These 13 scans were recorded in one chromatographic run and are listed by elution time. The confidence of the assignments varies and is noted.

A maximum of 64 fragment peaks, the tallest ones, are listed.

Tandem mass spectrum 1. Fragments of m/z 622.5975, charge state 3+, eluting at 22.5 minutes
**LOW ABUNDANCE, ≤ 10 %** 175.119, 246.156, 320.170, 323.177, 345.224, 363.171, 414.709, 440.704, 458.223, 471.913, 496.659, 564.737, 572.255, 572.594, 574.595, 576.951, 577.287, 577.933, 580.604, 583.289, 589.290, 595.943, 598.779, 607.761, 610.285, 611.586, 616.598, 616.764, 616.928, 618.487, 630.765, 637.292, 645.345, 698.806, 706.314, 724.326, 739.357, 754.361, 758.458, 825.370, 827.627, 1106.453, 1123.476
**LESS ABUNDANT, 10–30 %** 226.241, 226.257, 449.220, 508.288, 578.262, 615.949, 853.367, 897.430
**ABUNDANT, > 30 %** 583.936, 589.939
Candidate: YRDTTSESS(+79.97)NHYVAR
Estimated probability: 0.85
Also possible: YRDTTSES(+79.97)SNHYVAR (0.15)
Too few site-determining ions to place the modification firmly.
Error: -1.8 ppm
Ions assigned under the best match:
ion	m/z
y1	175.119
y2	246.156
b2	320.170
y5++	323.177
y3	345.224
y7-H3PO4++	414.709
y8-H3PO4++	458.223
y4	508.288
prec-H3PO4+++	589.939
prec-H2O+++	616.598
prec-NH3+++	616.928
b11-H3PO4++	630.765
b5	637.292
y5	645.345
b6-H2O	706.314
b6	724.326
a7	825.370
b7	853.367

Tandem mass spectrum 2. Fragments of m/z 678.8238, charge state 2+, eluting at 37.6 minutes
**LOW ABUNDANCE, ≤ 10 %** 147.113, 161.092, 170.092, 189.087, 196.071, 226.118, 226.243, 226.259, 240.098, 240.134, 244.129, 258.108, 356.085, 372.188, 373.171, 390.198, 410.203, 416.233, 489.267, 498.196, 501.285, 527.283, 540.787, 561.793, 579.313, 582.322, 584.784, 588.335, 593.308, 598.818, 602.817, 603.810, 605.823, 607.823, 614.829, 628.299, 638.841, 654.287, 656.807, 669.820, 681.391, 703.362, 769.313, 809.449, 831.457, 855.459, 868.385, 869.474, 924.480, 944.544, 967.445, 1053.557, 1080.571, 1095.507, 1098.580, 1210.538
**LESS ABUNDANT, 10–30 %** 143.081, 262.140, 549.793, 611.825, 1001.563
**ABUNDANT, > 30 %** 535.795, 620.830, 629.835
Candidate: TSS(+79.97)GLKDVVQDK
Estimated probability: 0.99
Error: -0.2 ppm
Ions assigned:
ion	m/z
y1	147.113
a2	161.092
b2	189.087
y2-H2O	244.129
b3-H3PO4	258.108
y2	262.140
b3	356.085
y3-H2O	372.188
y3-NH3	373.171
y3	390.198
y7++	416.233
y4	489.267
y9++	501.285
y10-H3PO4++	535.795
y11-H3PO4++	579.313
y10++	584.784
y5	588.335
y11++	628.299
prec-H3PO4++	629.835
b6	654.287
prec-H2O++	669.820
y6	703.362
b7	769.313
y7	831.457
b8	868.385
b9-H3PO4	869.474
y8	944.544
b9	967.445
y9	1001.563
b10	1095.507
b11	1210.538

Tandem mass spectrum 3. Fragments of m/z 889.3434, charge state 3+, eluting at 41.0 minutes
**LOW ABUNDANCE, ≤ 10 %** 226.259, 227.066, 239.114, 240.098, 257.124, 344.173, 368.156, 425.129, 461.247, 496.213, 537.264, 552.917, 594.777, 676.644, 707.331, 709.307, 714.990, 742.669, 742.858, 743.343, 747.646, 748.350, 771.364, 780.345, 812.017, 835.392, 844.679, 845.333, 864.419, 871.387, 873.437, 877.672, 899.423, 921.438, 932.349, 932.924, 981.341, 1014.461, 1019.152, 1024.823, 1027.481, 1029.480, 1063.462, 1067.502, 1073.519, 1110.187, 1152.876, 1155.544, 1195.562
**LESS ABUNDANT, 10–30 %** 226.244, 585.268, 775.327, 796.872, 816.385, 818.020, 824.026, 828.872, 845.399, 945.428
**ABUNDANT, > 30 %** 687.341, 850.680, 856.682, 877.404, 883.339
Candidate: EDT(+79.97)DGEDEIRS(+79.97)ADKEEPESQAR
Estimated probability: 0.90
Error: +0.7 ppm
Ions assigned:
ion	m/z
b2-H2O	227.066
y6++	344.173
y4	461.247
y9++	537.264
y10++	594.777
y6	687.341
y13-H3PO4++	742.858
y19+++	747.646
y7	816.385
prec-H3PO4+++	856.682
prec-H2O+++	883.339
y16-H3PO4++	921.438
y8	945.428
b16-H2O++	981.341
y18-H3PO4++	1014.461
y18++	1063.462
y9	1073.519

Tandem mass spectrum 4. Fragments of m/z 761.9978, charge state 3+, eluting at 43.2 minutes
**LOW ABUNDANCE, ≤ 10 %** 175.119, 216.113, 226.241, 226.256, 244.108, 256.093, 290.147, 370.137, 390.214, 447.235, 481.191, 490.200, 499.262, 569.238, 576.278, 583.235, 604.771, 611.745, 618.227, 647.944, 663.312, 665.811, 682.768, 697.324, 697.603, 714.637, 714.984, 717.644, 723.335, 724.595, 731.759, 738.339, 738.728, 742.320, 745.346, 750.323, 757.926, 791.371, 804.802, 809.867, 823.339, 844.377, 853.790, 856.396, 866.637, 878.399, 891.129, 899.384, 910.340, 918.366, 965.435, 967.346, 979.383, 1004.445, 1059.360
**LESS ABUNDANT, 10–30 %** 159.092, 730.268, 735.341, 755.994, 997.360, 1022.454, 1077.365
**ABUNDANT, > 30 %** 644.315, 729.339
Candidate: AAAERS(+79.97)ESDFGARPNYSYGR
Estimated probability: 0.90
Error: +0.4 ppm
Ions assigned:
ion	m/z
y1	175.119
b5	499.262
y11++	644.315
b13-H3PO4++	665.811
b7-H3PO4	697.324
y18+++	714.637
prec-H3PO4+++	729.339
y6-NH3	742.320
y13++	745.346
prec-H2O+++	755.994
y14++	809.867
y15-H3PO4++	844.377
y7	856.396
b9-H3PO4	899.384
b9	997.360

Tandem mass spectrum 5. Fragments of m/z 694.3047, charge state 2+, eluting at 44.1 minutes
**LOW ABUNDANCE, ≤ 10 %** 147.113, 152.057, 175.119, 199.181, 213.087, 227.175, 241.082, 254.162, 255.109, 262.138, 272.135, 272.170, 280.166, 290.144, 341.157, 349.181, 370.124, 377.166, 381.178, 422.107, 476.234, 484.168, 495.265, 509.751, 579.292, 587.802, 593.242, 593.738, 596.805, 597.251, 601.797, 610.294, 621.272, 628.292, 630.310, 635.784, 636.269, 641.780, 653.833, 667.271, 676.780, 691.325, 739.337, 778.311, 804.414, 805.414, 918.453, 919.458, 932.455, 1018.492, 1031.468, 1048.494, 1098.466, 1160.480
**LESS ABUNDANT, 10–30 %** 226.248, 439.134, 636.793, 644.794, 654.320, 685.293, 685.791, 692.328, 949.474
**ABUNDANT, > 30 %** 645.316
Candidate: DRS(+79.97)PLENFSSR
Estimated probability: 0.99
Error: +1.4 ppm
Ions assigned:
ion	m/z
y1	175.119
b2-NH3	255.109
b2	272.135
b3-H3PO4	341.157
y3	349.181
b3-NH3	422.107
b3	439.134
y9-H3PO4++	509.751
y10-H3PO4++	587.802
y5	610.294
y10++	636.793
prec-H3PO4++	645.316
prec-H2O++	685.293
prec-NH3++	685.791
y6	739.337
b6	778.311
y8-NH3	932.455
y8	949.474
y9-H3PO4	1018.492
y9-H2O	1098.466

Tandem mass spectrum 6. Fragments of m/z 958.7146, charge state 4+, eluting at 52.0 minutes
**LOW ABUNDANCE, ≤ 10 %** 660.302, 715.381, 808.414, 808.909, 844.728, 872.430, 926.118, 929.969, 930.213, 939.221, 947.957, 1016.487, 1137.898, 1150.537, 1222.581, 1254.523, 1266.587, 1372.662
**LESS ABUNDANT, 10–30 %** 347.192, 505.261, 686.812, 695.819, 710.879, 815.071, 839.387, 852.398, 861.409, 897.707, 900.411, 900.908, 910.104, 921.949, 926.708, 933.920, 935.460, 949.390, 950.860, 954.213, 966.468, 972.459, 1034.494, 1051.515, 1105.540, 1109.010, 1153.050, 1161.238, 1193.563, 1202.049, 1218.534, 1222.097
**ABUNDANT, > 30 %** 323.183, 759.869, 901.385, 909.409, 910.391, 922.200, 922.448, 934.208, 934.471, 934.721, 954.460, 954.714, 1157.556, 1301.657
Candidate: RPS(+79.97)PAKDASVETAKPDAAASGEGEKPVAVTEAEGTKAE
Estimated probability: 0.80
Also possible: RPSPAKDAS(+79.97)VETAKPDAAASGEGEKPVAVTEAEGTKAE (0.10)
Too few site-determining ions to place the modification firmly.
Ions assigned under the best match:
ion	m/z
b3-H3PO4	323.183
y3	347.192
y5	505.261
b12++	660.302
b13-H2O++	686.812
b13++	695.819
b14-H3PO4++	710.879
y14++	715.381
b14++	759.869
y16++	808.414
y16++ iso1	808.909
prec-H3PO4++++	934.208
prec-H2O++++	954.213
prec-NH3++++	954.460
prec-NH3++++ iso1	954.714
b29+++	966.468
b19++	972.459
y10-H2O	1016.487
y10	1034.494
y22++	1051.515
y11	1105.540
b22++	1109.010
y35+++	1137.898
b24-H3PO4++	1153.050
y24++	1157.556
y36+++	1193.563
b24++	1202.049
y13	1301.657

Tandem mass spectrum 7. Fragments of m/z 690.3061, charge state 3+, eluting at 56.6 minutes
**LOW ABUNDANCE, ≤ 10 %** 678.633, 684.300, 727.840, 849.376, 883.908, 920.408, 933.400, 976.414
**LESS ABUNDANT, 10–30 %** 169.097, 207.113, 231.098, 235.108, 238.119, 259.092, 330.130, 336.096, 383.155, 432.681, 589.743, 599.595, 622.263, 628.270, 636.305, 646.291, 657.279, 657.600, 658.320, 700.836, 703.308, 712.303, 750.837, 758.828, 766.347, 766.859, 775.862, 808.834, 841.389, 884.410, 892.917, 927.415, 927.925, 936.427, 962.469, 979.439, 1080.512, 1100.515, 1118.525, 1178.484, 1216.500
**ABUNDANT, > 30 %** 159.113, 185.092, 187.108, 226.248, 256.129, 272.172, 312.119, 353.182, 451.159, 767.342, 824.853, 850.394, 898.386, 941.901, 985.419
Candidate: VSSFDQNIEEAHSVSS(+79.97)PR
Estimated probability: 0.75
Also possible: VSSFDQNIEEAHS(+79.97)VSSPR (0.15); VSSFDQNIEEAHSVS(+79.97)SPR (0.10)
Too few site-determining ions to place the modification firmly.
Ions assigned under the best match:
ion	m/z
a2	159.113
b2-H2O	169.097
b2	187.108
int. SF-CO	207.113
int. EE-CO	231.098
int. SF	235.108
b3-H2O	256.129
int. EE	259.092
y2	272.172
int. EEA-H2O	312.119
int. EEA	330.130
int. VSS(+79.97)P	451.159
y10++	589.743
y16+++	628.270
y11++	646.291
y17+++	657.279
prec-H2O+++	684.300
y12++	703.308
y6	712.303
y13-NH3++	758.828
y13++	767.342
y14-H3PO4++	775.862
y14++	824.853
y16-H3PO4++	892.917
y15++	898.386
y17-H3PO4++	936.427
y16++	941.901
y17-H2O++	976.414
y17++	985.419
y10-H3PO4	1080.512
y10	1178.484

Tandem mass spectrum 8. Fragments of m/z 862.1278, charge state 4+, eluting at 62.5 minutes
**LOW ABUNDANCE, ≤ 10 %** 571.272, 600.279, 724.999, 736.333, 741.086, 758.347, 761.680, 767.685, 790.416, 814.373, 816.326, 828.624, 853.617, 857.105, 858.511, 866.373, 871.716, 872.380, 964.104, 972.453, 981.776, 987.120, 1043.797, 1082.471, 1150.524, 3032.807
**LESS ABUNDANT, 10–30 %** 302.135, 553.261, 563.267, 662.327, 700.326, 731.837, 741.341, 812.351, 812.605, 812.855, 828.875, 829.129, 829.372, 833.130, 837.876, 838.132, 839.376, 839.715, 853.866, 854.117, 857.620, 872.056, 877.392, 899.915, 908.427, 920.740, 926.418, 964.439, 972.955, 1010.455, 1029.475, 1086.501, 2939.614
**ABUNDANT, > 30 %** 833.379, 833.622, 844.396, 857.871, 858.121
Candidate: AETSS(+79.97)LFNSEQNNQQPQTHSSMEKPQFDR
Estimated probability: 0.50
Also possible: AETS(+79.97)SLFNSEQNNQQPQTHSSMEKPQFDR (0.30); AETSSLFNS(+79.97)EQNNQQPQTHSSMEKPQFDR (0.15)
Too few site-determining ions to place the modification firmly.
Ions assigned under the best match:
ion	m/z
b3	302.135
y14+++	563.267
b6-H3PO4	571.272
y5	662.327
y12++	731.837
y6	790.416
b7	816.326
y21+++	839.376
y21+++ iso1	839.715
y14++	844.396
prec-H2O++++	857.620
prec-NH3++++	857.871
prec-NH3++++ iso1	858.121
y22+++	877.392
y15-NH3++	899.915
y15++	908.427
y23+++	926.418
y24+++	964.104
y24+++ iso1	964.439
y16++	972.453
y16++ iso1	972.955
y17++	1029.475
y27+++	1082.471
y18++	1086.501
y19++	1150.524

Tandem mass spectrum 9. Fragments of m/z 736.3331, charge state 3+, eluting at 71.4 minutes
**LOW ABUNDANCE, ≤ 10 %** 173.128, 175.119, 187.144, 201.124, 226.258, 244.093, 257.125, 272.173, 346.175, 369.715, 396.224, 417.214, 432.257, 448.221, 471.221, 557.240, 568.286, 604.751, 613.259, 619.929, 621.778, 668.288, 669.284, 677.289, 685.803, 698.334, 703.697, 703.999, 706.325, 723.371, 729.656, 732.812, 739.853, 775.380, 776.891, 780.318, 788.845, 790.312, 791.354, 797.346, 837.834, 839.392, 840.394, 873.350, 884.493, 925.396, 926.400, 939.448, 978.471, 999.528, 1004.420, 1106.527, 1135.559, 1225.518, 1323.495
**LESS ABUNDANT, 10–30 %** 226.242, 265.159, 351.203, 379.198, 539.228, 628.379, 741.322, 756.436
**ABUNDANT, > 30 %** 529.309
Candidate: EPGLC(+57.02)PSVS(+79.97)SNDQQVPSAVR
Estimated probability: 0.55
Also possible: EPGLC(+57.02)PSVSS(+79.97)NDQQVPSAVR (0.40)
Too few site-determining ions to place the modification firmly.
Ions assigned under the best match:
ion	m/z
y1	175.119
int. DQ	244.093
int. QQ	257.125
y5++	265.159
y7-H2O++	369.715
b4-H2O	379.198
y4	432.257
int. DQQV	471.221
y5	529.309
b5-H2O	539.228
b5	557.240
y6	628.379
b7	741.322
y7	756.436
y15-H3PO4++	776.891
b8	840.394
y8	884.493
y9	999.528
b12-H3PO4	1225.518
b12	1323.495

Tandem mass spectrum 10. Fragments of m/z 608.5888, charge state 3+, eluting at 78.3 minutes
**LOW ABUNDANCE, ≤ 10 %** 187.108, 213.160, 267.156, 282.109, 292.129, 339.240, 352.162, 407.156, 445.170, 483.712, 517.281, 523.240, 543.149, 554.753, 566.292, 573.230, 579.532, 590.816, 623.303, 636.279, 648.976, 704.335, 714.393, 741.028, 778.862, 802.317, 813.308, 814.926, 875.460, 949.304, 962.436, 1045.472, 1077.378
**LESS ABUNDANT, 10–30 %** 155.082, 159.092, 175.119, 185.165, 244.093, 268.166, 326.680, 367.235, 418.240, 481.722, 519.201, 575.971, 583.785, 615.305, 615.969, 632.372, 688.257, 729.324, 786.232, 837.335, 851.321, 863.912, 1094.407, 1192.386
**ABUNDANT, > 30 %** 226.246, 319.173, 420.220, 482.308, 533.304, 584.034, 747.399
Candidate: S(+79.97)PDYQDYQDVITGSR
Estimated probability: 0.99
Error: +1.9 ppm
Ions assigned:
ion	m/z
y1	175.119
int. VI-CO	185.165
int. VI	213.160
int. QD	244.093
y5++	267.156
b3-H3PO4	282.109
int. YQ	292.129
y3	319.173
int. DYQ	407.156
y4	420.220
b4-H3PO4	445.170
y5	533.304
b4	543.149
b5-H3PO4	573.230
y6	632.372
b6-H3PO4	688.257
y7	747.399
b6	786.232
b7-H3PO4	851.321
y8	875.460
b7	949.304
b9-H3PO4	1094.407
b9	1192.386

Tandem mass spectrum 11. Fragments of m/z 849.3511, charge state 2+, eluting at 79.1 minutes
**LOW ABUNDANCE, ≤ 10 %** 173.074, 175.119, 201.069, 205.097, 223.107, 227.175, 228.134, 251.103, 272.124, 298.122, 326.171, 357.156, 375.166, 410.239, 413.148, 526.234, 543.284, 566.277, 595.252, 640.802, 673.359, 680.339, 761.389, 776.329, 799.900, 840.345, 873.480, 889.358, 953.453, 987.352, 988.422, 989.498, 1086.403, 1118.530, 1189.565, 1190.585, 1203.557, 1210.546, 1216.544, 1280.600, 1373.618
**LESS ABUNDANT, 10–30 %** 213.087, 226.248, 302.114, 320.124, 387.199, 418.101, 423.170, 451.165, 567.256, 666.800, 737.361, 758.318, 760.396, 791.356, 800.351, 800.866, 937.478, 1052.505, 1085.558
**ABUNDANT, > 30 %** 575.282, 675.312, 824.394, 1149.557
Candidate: YSS(+79.97)MPDISGLSM(+15.99)SAR
Estimated probability: 0.98
Error: +2.3 ppm
Ions assigned:
ion	m/z
y1	175.119
int. PD	213.087
a2	223.107
b2	251.103
b3-H3PO4	320.124
int. PDI	326.171
b3	418.101
b4-H3PO4	451.165
y11-CH4SO++	543.284
y11-H2O++	566.277
y5	567.256
y11++	575.282
y12++	640.802
y7-CH4SO	673.359
y13-H3PO4++	675.312
y6	680.339
y7	737.361
y8-CH4SO	760.396
b7-H3PO4	776.329
y8	824.394
prec-H2O++	840.345
y9-CH4SO	873.480
y9	937.478
y10	1052.505
y11-CH4SO	1085.558
y11	1149.557
y12	1280.600

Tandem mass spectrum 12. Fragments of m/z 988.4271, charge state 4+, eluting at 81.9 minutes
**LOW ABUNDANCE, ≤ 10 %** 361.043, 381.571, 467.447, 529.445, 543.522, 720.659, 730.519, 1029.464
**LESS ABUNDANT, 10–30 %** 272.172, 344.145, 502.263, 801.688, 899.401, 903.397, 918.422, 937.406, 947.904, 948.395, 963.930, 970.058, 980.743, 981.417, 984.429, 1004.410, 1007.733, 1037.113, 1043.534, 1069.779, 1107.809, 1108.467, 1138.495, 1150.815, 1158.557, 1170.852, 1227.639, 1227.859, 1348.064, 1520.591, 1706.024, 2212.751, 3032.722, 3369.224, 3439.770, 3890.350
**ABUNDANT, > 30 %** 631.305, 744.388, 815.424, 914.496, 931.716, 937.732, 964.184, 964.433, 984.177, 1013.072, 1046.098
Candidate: DDLVDKYS(+79.97)LQEDQHQPQHEDYEDEVAIEETPR
Estimated probability: 0.80
Ions assigned:
ion	m/z
y2	272.172
b3	344.145
y4	502.263
y5	631.305
y6	744.388
y7	815.424
y8	914.496
b8-H3PO4	918.422
b22+++	931.716
b15++	947.904
prec-H3PO4++++	963.930
prec-H3PO4++++ iso1	964.184
prec-H3PO4++++ iso2	964.433
b23+++	970.058
prec-NH3++++	984.177
prec-NH3++++ iso1	984.429
b24+++	1013.072
y9	1043.534
b25+++	1046.098
b26+++	1069.779
y10	1158.557

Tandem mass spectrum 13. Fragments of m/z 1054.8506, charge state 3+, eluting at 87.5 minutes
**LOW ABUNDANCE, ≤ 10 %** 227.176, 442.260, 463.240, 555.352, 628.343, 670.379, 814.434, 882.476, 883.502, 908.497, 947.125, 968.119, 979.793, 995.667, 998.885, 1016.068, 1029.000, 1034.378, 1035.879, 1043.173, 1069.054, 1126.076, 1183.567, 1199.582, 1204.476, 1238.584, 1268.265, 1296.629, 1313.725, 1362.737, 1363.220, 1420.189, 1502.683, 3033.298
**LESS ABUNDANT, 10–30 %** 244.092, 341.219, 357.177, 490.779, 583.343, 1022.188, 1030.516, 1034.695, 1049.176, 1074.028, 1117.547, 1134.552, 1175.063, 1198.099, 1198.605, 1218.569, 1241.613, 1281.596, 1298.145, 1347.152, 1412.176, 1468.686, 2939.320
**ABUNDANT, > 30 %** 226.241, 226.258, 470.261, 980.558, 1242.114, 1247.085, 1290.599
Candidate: LINELSGSDSSPTTNTIERS(+79.97)PPPVQSLSR
Estimated probability: 0.70
Also possible: LINELSGSDSSPTT(+79.97)NTIERSPPPVQSLSR (0.10); LINELSGSDSSPTTNT(+79.97)IERSPPPVQSLSR (0.10)
Too few site-determining ions to place the modification firmly.
Ions assigned under the best match:
ion	m/z
b2	227.176
int. NE	244.092
b3	341.219
int. INE	357.177
y8++	442.260
b4	470.261
y9++	490.779
a5	555.352
b5	583.343
b6	670.379
b8	814.434
y16-H3PO4++	882.476
y8	883.502
y9	980.558
prec-H3PO4+++	1022.188
y18++	1030.516
prec-NH3+++	1049.176
y19++	1074.028
y20++	1117.547
y21-H3PO4++	1126.076
y21++	1175.063
y23-H3PO4++	1198.099
y23-H3PO4++ iso1	1198.605
y22++	1218.569
y23-NH3++	1238.584
y24-H3PO4++	1241.613
y24-H3PO4++ iso1	1242.114
y23++	1247.085
y24-H2O++	1281.596
y24++	1290.599
y25-H3PO4++	1298.145
y25++	1347.152
y27++	1468.686

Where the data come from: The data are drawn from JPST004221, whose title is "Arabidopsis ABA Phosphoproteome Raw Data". In terms of species, the sample is from Arabidopsis thaliana. Protease for the digest: trypsin. Instrument: Q Exactive (fragmentation by HCD).